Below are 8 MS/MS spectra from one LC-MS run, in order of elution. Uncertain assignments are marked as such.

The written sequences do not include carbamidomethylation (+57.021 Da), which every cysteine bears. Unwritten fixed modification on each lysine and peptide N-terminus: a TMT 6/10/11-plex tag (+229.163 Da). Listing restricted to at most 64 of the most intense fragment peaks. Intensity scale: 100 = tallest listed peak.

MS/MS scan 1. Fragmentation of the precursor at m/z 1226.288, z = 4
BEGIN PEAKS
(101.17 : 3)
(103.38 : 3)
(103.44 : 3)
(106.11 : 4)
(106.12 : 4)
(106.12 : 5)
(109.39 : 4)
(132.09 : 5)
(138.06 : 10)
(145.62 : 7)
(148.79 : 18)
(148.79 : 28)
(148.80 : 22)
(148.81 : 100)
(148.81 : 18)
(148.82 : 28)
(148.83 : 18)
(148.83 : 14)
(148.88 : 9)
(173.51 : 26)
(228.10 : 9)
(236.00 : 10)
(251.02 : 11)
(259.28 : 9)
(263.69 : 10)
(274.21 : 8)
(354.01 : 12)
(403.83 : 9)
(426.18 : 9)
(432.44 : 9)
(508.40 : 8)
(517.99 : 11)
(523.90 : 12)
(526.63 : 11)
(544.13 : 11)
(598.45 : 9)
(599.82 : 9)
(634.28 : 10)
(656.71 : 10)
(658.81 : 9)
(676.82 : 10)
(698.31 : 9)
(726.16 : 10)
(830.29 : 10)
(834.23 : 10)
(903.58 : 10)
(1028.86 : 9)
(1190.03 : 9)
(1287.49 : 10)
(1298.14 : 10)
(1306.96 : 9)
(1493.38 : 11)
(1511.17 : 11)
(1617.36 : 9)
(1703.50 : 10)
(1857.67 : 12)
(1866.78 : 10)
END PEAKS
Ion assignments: -
Top hit: none found

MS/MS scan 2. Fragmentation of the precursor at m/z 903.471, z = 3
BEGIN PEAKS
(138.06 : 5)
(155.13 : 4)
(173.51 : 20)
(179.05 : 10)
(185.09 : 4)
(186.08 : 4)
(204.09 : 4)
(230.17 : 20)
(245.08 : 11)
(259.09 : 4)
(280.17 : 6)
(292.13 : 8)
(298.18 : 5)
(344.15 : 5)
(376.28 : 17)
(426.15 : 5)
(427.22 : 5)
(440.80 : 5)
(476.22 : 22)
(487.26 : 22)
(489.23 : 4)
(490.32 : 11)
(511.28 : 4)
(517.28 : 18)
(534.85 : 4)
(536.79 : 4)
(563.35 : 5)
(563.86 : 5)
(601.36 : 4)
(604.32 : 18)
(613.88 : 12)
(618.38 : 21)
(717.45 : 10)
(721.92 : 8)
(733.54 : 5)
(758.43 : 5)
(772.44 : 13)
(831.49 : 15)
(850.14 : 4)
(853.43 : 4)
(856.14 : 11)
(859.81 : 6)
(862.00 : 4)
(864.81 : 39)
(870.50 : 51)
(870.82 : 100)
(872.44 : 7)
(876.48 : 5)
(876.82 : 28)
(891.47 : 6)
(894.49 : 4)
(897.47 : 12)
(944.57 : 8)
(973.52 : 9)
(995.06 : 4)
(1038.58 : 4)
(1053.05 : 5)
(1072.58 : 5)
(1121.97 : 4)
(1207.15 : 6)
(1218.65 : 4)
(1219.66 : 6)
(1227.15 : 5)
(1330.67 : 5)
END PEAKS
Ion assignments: 376.28 y1, 733.54 y2, 440.80 y3++, 534.85 y5++, 563.35 y6++, 613.88 y7++, 721.92 y9++, 772.44 y10++, 870.50 y12++, 1053.05 y15++, 517.28 b3, 604.32 b4, 862.00 y12-NH3++, 870.82 prec-H3PO4+++, 897.47 prec-H2O+++, 280.17 int. PVT-H2O, 298.18 int. PVT, 230.17 intact tag, 563.86 y6++ isotope
Top hit: SAESPTS[+79.9663]PVTSETGSTFKK
Assignment confidence: 0.95
Could also be: none

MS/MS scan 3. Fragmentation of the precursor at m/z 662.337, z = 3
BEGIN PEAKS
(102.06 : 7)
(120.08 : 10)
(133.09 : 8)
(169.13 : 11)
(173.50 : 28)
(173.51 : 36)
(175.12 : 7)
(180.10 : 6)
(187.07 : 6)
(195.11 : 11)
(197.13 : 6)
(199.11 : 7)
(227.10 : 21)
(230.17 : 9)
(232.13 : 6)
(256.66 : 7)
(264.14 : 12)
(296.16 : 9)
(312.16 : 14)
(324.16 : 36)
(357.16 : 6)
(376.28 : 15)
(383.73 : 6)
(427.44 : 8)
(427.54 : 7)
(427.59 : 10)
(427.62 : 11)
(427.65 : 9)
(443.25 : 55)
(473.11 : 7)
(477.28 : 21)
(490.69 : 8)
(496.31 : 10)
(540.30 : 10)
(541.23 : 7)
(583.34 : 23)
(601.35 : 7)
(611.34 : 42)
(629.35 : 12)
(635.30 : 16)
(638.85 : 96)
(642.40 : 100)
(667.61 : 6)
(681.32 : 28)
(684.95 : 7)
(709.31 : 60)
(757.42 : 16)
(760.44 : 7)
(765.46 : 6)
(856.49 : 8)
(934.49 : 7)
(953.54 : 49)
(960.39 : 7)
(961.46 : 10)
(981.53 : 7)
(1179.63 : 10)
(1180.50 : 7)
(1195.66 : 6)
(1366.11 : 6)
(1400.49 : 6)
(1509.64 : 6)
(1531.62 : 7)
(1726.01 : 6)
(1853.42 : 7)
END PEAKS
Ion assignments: 175.12 y1, 642.40 y6, 757.42 y7, 856.49 y8, 953.54 y9, 477.28 y9++, 1179.63 y11, 638.85 y12++, 541.23 b3, 709.31 b5, 443.25 b3-H3PO4, 540.30 b4-H3PO4, 611.34 b5-H3PO4, 934.49 b8-H3PO4, 681.32 a5, 169.13 int. PV-CO, 195.11 int. PP, 197.13 int. PV, 199.11 int. PE-CO, 227.10 int. PE, 312.16 int. PVD, 324.16 int. PPE, 635.30 int. PPEPVD, 102.06 imm E, 230.17 intact tag
Top hit: SGS[+79.9663]PAPPEPVDPSLGLR
Assignment confidence: 0.90
Could also be: S[+79.9663]GSPAPPEPVDPSLGLR, probability 0.05
Positional isomers that this scan does not fully resolve.

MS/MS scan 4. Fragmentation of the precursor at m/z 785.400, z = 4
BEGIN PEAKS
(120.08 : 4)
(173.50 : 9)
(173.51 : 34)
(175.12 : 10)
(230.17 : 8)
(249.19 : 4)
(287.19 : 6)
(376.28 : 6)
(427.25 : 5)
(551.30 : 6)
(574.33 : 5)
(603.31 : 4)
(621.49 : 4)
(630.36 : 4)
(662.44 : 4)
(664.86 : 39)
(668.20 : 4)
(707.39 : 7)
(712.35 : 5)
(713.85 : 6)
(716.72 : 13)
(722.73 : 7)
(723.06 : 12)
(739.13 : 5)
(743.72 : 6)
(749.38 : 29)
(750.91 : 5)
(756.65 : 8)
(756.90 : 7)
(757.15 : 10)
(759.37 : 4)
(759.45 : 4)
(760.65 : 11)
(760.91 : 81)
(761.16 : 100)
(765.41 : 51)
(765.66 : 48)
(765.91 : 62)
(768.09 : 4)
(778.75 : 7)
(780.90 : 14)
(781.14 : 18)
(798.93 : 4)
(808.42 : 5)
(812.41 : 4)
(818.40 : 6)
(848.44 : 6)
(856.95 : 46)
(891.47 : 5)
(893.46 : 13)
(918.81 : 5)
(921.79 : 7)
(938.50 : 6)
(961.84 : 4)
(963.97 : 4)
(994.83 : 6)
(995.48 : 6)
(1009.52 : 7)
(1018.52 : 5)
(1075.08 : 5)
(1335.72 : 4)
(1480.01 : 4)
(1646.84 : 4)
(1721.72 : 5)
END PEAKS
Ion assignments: 175.12 y1, 574.33 y6, 551.30 y10++, 808.42 y15++, 856.95 y16++, 749.38 y20+++, 287.19 b1, 707.39 b5, 893.46 b7, 630.36 b10++, 713.85 b11++, 848.44 y16-NH3++, 891.47 y17-H3PO4++, 664.86 b11-H3PO4++, 798.93 b14-H3PO4++, 760.91 prec-H3PO4++++, 780.90 prec-H2O++++, 781.14 prec-NH3++++, 230.17 intact tag, 761.16 prec-H3PO4++++ isotope
Top hit: GPPPEADLPRS[+79.9663]PGNLTEREELAGSLAR
Assignment confidence: 0.90
Could also be: none

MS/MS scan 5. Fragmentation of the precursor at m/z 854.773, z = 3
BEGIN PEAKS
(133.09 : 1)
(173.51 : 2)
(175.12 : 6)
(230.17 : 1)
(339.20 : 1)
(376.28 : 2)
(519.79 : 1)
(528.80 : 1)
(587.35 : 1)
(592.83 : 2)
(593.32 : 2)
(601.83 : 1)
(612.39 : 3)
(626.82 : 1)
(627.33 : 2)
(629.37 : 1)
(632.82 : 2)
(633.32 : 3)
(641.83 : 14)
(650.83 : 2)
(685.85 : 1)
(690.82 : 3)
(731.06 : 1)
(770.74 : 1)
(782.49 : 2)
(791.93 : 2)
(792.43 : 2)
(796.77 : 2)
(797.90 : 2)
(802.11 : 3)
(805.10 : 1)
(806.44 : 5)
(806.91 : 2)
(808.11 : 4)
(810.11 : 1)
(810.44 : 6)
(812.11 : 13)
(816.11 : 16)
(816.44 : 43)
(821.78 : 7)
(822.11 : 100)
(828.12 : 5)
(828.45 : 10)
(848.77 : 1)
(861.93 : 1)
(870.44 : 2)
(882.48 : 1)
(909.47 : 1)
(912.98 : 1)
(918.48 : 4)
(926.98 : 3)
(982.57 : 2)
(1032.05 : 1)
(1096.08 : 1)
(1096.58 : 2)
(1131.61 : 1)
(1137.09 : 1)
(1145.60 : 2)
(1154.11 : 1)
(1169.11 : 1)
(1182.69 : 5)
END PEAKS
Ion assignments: 175.12 y1, 612.39 y5, 782.49 y7, 982.57 y9, 1182.69 y11, 791.93 y14++, 629.37 b3, 690.82 b9++, 918.48 y17-H3PO4++, 882.48 b6-H3PO4, 519.79 b7-H3PO4++, 641.83 b9-H3PO4++, 870.44 b14-H3PO4++, 926.98 b15-H3PO4++, 1032.05 b17-H3PO4++, 1096.08 b18-H3PO4++, 1145.60 b19-H3PO4++, 822.11 prec-H3PO4+++, 848.77 prec-H2O+++, 339.20 int. PLQ, 230.17 intact tag, 792.43 y14++ isotope, 1096.58 b18-H3PO4++ isotope
Top hit: GWRPSS[+79.9663]REDSLEAGLPLQVR
Assignment confidence: 0.55
Could also be: GWRPS[+79.9663]SREDSLEAGLPLQVR, probability 0.40
Positional isomers that this scan does not fully resolve.

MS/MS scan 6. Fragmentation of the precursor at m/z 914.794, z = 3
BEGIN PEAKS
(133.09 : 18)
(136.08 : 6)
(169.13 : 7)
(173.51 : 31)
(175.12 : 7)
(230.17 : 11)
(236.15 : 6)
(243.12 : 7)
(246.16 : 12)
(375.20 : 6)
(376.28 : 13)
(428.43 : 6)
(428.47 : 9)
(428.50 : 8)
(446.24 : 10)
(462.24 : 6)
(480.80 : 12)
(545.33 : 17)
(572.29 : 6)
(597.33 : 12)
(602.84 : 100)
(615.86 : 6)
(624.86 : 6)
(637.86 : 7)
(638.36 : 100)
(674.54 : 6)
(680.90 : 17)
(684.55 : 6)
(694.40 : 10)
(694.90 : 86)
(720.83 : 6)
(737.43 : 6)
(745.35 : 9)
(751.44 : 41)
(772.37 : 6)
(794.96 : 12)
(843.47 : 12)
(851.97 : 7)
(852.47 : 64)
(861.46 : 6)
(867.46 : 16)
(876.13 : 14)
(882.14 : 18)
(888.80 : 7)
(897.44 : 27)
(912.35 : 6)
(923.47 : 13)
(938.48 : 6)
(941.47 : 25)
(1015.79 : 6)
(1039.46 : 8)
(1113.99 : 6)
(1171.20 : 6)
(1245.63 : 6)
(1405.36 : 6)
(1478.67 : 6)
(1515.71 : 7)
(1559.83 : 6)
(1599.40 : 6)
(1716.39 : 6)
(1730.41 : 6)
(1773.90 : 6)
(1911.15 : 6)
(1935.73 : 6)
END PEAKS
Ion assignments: 175.12 y1, 246.16 y2, 375.20 y3, 446.24 y4, 480.80 b4++, 545.33 b5++, 602.84 b6++, 638.36 b7++, 694.90 b8++, 751.44 b9++, 794.96 b10++, 852.47 b11++, 745.35 y7-H3PO4, 941.47 y9-H3PO4, 843.47 b11-H2O++, 882.14 prec-H3PO4+++, 230.17 intact tag
Top hit: IKMEEDALLSDPVETS[+79.9663]AEAR
Assignment confidence: 0.70
Could also be: IKMEEDALLSDPVET[+79.9663]SAEAR, probability 0.25
Positional isomers that this scan does not fully resolve.

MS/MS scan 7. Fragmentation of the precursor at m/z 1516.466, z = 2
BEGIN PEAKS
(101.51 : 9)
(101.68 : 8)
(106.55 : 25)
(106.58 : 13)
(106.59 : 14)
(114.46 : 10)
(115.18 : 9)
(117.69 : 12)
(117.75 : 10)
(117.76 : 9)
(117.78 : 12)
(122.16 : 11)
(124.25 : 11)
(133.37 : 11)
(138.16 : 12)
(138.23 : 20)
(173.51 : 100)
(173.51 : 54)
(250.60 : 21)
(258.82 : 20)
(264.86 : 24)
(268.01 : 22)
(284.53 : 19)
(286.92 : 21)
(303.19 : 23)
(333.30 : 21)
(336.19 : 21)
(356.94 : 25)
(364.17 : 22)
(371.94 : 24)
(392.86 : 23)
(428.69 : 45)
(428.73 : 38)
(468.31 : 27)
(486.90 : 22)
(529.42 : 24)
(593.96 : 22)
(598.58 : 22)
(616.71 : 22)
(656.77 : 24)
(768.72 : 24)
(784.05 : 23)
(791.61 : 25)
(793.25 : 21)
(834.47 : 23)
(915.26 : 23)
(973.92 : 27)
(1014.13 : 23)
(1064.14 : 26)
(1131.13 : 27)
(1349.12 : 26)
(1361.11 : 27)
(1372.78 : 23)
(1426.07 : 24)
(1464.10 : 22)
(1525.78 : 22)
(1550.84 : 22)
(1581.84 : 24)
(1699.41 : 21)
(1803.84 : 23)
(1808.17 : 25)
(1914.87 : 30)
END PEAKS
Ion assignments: -
Top hit: unidentified

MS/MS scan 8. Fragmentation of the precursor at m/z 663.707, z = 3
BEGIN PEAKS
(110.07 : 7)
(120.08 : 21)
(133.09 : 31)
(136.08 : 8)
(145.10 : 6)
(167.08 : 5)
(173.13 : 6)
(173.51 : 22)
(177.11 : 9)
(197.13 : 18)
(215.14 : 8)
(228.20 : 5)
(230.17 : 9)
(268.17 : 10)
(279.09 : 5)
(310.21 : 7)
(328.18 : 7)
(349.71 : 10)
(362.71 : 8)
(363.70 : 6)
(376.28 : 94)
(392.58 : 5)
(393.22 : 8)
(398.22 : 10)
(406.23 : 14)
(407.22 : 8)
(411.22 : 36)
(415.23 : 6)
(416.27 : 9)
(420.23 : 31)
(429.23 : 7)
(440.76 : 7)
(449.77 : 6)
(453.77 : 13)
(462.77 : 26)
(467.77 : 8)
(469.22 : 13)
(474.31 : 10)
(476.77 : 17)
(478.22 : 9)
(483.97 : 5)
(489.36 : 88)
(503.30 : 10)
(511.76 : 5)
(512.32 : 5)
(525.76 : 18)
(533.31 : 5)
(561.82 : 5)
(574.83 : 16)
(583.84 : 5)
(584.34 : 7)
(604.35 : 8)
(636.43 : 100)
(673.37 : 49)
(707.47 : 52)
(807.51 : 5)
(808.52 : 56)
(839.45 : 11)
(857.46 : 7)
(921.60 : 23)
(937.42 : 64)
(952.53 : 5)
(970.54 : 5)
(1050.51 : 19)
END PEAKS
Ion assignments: 376.28 y1, 489.36 y2, 636.43 y3, 707.47 y4, 808.52 y5, 921.60 y6, 416.27 b2, 503.30 b3, 604.35 b4, 673.37 b5-H3PO4, 857.46 b7-H3PO4, 937.42 b7-H2O, 970.54 b8-H3PO4, 1050.51 b8-H2O, 197.13 int. LT-H2O, 215.14 int. LT, 120.08 imm F, 230.17 intact tag
Top hit: SVSTS[+79.9663]PSILTAFLK
Assignment confidence: 0.98
Could also be: none

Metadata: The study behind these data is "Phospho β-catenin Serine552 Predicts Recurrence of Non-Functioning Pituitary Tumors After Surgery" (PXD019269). Organism: Homo sapiens. Sample conditions: material: pituitary tumour tissue; clinical group: non-functioning pituitary tumour; extract: TiO2 phosphopeptide enrichment; tmt channels: non-invasive/non-recurrent (126), invasive (127, 129), recurrent (130); fraction: bRPLC fraction 5. Digestion was done with trypsin. MS/MS on LTQ Orbitrap, fragmentation by HCD.